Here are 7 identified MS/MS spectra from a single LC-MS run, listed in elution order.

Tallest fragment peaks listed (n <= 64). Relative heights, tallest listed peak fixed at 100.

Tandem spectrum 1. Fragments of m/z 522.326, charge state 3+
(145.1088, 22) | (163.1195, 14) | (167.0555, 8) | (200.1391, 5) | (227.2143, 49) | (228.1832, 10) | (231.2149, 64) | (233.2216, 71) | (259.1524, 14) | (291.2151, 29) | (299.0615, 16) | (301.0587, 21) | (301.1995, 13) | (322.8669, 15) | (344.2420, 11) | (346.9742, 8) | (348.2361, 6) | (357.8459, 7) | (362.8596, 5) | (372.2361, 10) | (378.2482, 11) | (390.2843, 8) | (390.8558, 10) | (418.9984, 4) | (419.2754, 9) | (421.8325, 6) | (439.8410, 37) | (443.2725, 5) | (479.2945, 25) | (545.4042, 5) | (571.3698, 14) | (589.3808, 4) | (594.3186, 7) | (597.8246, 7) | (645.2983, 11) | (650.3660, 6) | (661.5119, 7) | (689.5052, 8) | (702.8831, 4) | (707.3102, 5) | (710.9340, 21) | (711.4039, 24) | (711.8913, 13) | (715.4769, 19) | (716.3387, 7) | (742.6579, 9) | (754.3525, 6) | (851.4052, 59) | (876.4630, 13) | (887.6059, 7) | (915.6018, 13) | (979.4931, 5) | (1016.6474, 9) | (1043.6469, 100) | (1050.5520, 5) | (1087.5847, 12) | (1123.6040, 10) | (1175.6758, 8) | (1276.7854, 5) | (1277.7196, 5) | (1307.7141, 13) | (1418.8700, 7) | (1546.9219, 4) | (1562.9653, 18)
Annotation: 291.2151 y1 +K[iTRAQ4plex], 390.2843 y2 +V, 650.3660 y4 +EM, 876.4630 y6 +PE, 689.5052 b2 +[iTRAQ4plex]-K[iTRAQ4plex]K[iTRAQ4plex], 915.6018 b4 +PE, 1175.6758 b6 +EM, 661.5119 a2, 887.6059 a4, 145.1088 tag ion
What it could be:
1. [iTRAQ4plex]-K[iTRAQ4plex]K[iTRAQ4plex]PEEMVK[iTRAQ4plex] (good)
Measured neutral mass: 1563.956 Da
Another precursor seems to contribute: [iTRAQ4plex]-NIAK[iTRAQ4plex]PC[Carbamidomethyl]DTSK[iTRAQ4plex] (3+, m/z 522.63): 372.2361 b2, 378.2482 y2, 443.2725 b3, 479.2945 y3, 594.3186 y4, 754.3525 y5, 851.4052 y6, 1087.5847 b7, 1123.6040 y7

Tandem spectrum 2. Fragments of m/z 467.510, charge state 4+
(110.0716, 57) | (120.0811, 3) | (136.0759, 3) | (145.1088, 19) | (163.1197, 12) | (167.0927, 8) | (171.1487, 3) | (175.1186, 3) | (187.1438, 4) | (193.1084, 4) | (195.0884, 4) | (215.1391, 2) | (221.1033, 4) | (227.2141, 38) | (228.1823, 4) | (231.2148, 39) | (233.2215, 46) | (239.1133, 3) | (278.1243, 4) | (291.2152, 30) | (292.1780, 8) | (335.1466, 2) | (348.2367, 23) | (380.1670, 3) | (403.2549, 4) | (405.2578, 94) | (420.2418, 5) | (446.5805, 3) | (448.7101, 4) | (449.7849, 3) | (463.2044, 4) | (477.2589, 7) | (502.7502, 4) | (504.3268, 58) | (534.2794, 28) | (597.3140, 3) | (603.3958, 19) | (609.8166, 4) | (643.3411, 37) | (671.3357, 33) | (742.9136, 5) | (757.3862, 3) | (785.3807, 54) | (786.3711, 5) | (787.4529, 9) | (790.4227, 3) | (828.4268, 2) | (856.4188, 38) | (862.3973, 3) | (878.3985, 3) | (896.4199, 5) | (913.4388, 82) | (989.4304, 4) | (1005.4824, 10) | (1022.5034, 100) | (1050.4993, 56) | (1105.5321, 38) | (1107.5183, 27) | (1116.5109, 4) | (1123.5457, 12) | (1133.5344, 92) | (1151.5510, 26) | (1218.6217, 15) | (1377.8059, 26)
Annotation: 291.2152 y1 +K[iTRAQ4plex], 348.2367 y2 +G, 405.2578 y3 +G, 504.3268 y4 +V, 603.3958 y5 +V, 292.1780 b1 +[iTRAQ4plex]-F, 477.2589 b3 +QG, 534.2794 b4 +G, 671.3357 b5 +H, 785.3807 b6 +N, 856.4188 b7 +A, 913.4388 b8 +G, 1050.4993 b9 +H, 1151.5510 b10 +T, 896.4199 b8-NH3, 448.7101 b8-NH3(2+), 1133.5344 b10-H2O, 643.3411 a5, 757.3862 a6, 828.4268 a7, 1022.5034 a9, 1123.5457 a10, 167.0927 internal-GH-CO, 187.1438 internal-TL-CO, 195.0884 internal-GH, 215.1391 internal-TL, 221.1033 internal-HT-H2O, 239.1133 internal-HT, 380.1670 internal-QGGH, 110.0716 imm(H), 120.0811 imm(F), 145.1088 tag ion
What it could be:
1. [iTRAQ4plex]-FQGGHNAGHTLVVGGK[iTRAQ4plex] (firm)
Measured neutral mass: 1866.011 Da

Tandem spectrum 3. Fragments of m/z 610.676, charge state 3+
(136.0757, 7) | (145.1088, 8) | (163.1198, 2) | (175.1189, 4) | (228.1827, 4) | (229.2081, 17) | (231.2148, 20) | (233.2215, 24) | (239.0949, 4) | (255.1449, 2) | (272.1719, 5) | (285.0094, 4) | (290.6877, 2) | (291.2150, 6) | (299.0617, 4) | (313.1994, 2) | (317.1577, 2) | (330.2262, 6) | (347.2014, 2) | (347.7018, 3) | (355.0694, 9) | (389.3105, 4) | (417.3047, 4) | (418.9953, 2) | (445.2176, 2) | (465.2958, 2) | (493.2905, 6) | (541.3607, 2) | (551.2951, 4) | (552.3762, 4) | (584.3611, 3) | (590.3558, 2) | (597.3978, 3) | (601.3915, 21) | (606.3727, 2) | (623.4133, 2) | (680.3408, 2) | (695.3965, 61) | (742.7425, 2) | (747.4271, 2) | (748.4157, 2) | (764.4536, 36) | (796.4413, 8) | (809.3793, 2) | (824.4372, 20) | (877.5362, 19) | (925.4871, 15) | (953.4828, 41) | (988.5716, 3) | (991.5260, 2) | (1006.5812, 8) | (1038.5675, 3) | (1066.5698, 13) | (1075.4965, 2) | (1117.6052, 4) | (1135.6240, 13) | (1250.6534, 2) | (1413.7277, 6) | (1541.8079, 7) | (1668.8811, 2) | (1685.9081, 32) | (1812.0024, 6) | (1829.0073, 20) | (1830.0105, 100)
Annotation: 175.1189 y1 +R, 272.1719 y2 +P, 601.3915 y4 +GK[iTRAQ4plex], 764.4536 y5 +Y, 877.5362 y6 +L, 1006.5812 y7 +E, 1135.6240 y8 +E, 1250.6534 y9 +D, 1413.7277 y10 +Y, 417.3047 b1 +[iTRAQ4plex]-K[iTRAQ4plex], 290.6877 b2(2+) +Y, 695.3965 b3 +D, 824.4372 b4 +E, 953.4828 b5 +E, 1066.5698 b6 +L, 255.1449 y2-NH3, 584.3611 y4-NH3, 747.4271 y5-NH3, 988.5716 y7-H2O, 1117.6052 y8-H2O, 1541.8079 b9-NH3, 389.3105 a1, 552.3762 a2, 796.4413 a4, 925.4871 a5, 1038.5675 a6, 1830.0105 precursor, 330.2262 internal-GK[iTRAQ4plex], 493.2905 internal-YGK[iTRAQ4plex], 606.3727 internal-LYGK[iTRAQ4plex], 136.0757 imm(Y), 145.1088 tag ion
What it could be:
1. [iTRAQ4plex]-K[iTRAQ4plex]YDEELYGK[iTRAQ4plex]PR (firm)
Measured neutral mass: 1829.006 Da

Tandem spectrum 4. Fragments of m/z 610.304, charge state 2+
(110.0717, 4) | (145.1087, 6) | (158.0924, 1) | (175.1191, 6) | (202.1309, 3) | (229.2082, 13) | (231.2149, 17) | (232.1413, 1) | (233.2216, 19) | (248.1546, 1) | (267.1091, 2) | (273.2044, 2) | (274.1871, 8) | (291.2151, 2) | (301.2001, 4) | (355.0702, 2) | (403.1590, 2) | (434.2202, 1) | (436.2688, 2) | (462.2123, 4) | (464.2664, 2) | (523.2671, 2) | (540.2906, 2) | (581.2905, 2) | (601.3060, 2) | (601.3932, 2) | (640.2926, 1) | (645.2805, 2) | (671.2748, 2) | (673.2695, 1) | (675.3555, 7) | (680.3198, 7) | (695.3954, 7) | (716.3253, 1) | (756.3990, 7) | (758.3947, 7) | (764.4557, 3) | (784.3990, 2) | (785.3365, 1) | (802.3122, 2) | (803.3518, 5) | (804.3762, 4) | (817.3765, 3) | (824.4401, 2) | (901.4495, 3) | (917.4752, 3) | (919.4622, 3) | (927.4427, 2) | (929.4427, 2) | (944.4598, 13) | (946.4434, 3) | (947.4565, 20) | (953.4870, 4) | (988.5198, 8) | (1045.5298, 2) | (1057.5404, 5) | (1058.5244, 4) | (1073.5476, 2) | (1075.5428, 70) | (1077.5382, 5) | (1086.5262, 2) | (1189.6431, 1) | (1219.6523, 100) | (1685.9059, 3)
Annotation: 175.1191 y1 +R, 274.1871 y2 +V, 540.2906 y4 +HE, 758.3947 y6 +FA, 944.4598 y8 +GE, 462.2123 b3 +[iTRAQ4plex]-MGE, 680.3198 b5 +FA, 817.3765 b6 +H, 158.0924 y1-NH3, 523.2671 y4-NH3, 248.1546 a1, 434.2202 a3, 110.0717 imm(H), 145.1087 tag ion
What it could be:
1. [iTRAQ4plex]-MGEFAHEVR (good)
Measured neutral mass: 1218.593 Da
Another precursor seems to contribute: [iTRAQ4plex]-GVYPQGEIGR (2+, m/z 610.33): 232.1413 y2, 301.2001 b2, 464.2664 b3, 756.3990 y7, 919.4622 y8, 988.5198 b8

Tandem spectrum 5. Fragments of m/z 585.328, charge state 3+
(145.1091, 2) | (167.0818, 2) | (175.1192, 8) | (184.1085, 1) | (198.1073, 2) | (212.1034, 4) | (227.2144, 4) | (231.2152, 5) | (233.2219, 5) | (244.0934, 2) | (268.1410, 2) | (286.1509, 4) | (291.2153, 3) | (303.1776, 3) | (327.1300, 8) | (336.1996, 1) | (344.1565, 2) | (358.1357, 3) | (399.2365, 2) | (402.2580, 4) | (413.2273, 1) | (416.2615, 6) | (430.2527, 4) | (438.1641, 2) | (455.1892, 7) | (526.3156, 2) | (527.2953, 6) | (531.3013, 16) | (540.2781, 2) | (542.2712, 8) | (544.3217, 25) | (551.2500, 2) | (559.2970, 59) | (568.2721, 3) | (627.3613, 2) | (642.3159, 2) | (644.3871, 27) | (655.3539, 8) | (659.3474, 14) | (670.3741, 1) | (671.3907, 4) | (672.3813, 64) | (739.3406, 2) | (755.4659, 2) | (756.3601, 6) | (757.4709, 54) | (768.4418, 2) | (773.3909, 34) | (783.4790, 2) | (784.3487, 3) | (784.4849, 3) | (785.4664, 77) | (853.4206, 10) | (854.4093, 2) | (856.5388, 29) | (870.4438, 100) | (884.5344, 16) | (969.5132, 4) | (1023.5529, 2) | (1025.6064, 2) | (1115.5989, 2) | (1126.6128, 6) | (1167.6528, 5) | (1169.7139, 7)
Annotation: 175.1192 y1 +R, 303.1776 y2 +Q, 416.2615 y3 +L, 544.3217 y4 +Q, 659.3474 y5 +D, 773.3909 y6 +N, 870.4438 y7 +P, 969.5132 y8 +V, 430.2527 b2 +[iTRAQ4plex]-RE, 559.2970 b3 +E, 672.3813 b4 +L, 785.4664 b5 +L, 884.5344 b6 +V, 286.1509 y2-NH3, 399.2365 y3-NH3, 527.2953 y4-NH3, 642.3159 y5-NH3, 756.3601 y6-NH3, 853.4206 y7-NH3, 413.2273 b2-NH3, 542.2712 b3-NH3, 655.3539 b4-NH3, 768.4418 b5-NH3, 402.2580 a2, 531.3013 a3, 644.3871 a4, 757.4709 a5, 856.5388 a6, 184.1085 internal-PN-CO, 212.1034 internal-PN, 244.0934 internal-DQ, 327.1300 internal-PND, 358.1357 internal-NDQ, 455.1892 internal-PNDQ, 568.2721 internal-PNDQL, 145.1091 tag ion
What it could be:
1. [iTRAQ4plex]-REELLVPNDQLQR (firm)
Measured neutral mass: 1752.962 Da

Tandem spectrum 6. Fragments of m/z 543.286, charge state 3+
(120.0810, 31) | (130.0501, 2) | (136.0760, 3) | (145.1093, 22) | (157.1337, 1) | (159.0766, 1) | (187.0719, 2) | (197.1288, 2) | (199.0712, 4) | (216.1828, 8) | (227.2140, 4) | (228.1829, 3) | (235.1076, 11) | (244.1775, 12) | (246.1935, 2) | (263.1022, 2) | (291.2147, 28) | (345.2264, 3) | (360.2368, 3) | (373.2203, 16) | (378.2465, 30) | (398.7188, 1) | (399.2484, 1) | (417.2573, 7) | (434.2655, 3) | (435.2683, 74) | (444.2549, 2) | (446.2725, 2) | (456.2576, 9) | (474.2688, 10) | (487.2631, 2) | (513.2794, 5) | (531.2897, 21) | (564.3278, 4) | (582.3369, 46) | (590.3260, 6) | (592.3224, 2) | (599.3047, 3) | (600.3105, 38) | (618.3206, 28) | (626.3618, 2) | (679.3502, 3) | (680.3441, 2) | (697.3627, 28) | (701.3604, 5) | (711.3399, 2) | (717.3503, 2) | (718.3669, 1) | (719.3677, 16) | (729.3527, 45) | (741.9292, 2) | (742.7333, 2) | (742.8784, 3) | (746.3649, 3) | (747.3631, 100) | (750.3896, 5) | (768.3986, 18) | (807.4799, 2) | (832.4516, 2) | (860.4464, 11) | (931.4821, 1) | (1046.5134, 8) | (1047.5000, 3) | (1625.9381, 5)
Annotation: 291.2147 y1 +K[iTRAQ4plex], 378.2465 y2 +S, 435.2683 y3 +G, 582.3369 y4 +F, 697.3627 y5 +D, 768.3986 y6 +A, 244.1775 b1 +[iTRAQ4plex]-V, 373.2203 b2 +E, 474.2688 b3 +T, 531.2897 b4 +G, 618.3206 b5 +S, 747.3631 b6 +E, 860.4464 b7 +I, 931.4821 b8 +A, 1046.5134 b9 +D, 360.2368 y2-H2O, 417.2573 y3-H2O, 564.3278 y4-H2O, 679.3502 y5-H2O, 750.3896 y6-H2O, 456.2576 b3-H2O, 513.2794 b4-H2O, 600.3105 b5-H2O, 729.3527 b6-H2O, 216.1828 a1, 345.2264 a2, 446.2725 a3, 590.3260 a5, 719.3677 a6, 832.4516 a7, 159.0766 internal-TG, 187.0719 internal-AD, 235.1076 internal-DF-CO, 263.1022 internal-DF, 120.0810 imm(F), 145.1093 tag ion
What it could be:
1. [iTRAQ4plex]-VETGSEIADFGSK[iTRAQ4plex] (firm)
Measured neutral mass: 1626.836 Da

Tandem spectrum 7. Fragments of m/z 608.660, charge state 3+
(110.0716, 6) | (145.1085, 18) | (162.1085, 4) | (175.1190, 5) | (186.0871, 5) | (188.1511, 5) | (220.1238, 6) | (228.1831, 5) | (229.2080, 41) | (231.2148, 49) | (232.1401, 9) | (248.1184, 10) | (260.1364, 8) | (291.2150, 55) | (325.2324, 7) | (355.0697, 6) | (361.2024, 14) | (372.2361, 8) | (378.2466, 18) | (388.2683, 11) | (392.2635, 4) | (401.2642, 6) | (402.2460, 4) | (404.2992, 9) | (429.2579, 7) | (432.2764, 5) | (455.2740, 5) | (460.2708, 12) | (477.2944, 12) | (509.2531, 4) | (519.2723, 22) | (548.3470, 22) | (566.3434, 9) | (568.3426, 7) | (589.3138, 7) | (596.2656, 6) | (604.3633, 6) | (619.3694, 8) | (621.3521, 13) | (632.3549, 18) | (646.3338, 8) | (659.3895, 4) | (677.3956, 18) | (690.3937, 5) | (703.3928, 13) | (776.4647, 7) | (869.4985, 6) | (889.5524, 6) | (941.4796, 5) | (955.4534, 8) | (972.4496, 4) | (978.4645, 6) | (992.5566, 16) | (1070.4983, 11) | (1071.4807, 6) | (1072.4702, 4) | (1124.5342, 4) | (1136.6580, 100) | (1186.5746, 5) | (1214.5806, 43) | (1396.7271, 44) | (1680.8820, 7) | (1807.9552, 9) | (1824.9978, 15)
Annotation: 291.2150 y1 +K[iTRAQ4plex], 404.2992 y2 +L, 621.3521 y4 +GC[Carbamidomethyl], 372.2361 b3 +[iTRAQ4plex]-GLG, 519.2723 b4 +M[Oxidation], 632.3549 b5 +L, 703.3928 b6 +A, 455.2740 b4-CH4SO, 604.3633 a5, 145.1085 tag ion
What it could be:
1. [iTRAQ4plex]-GLGM[Oxidation]LAVTDGQGC[Carbamidomethyl]LK[iTRAQ4plex] (firm)
Measured neutral mass: 1822.958 Da

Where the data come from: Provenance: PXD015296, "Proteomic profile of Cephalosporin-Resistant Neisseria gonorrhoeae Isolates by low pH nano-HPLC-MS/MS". In terms of species, the sample is from Neisseria gonorrhoeae. Proteolysis was carried out with trypsin. Mass spectrometer used: Q Exactive.